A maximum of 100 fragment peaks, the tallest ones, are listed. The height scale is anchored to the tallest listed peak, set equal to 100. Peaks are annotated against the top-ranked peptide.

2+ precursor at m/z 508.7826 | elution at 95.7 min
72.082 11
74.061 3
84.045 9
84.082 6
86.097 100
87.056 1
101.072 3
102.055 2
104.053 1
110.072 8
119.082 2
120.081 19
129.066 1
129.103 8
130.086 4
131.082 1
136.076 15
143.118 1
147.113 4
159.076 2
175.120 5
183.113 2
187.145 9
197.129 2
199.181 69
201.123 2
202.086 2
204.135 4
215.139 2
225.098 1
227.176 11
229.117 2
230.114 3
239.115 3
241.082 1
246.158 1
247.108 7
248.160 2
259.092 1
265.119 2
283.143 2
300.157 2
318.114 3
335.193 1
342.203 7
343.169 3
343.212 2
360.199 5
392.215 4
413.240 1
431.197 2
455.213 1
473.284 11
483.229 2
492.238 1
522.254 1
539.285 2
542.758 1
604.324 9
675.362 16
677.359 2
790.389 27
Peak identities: 86.10 immonium L/I, 199.18 a2, 790.39 y7, 675.36 y6, 473.28 y4, 227.18 b2, 604.32 y5, 342.20 b3, 175.12 y1, 360.20 y3, 318.11 int(DAM), 343.17 y3-17, 300.16 int(IDA), 229.12 int(ID), 431.20 int(IDAM), 201.12 int(ID-28), 104.05 immonium M, 87.06 immonium N, 413.24 b4, 246.16 y2
Match: LIDAMINAR (0.99)
Elemental formula: C43H77N13O13S
Share of listed intensity explained: 64%
Backbone bonds with an ion: 7 of 8
Order not shown by the fragments: none

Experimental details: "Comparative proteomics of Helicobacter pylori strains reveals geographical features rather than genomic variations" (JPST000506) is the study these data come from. Experimental condition: organism: Helicobacter pylori. The proteins were cleaved with trypsin.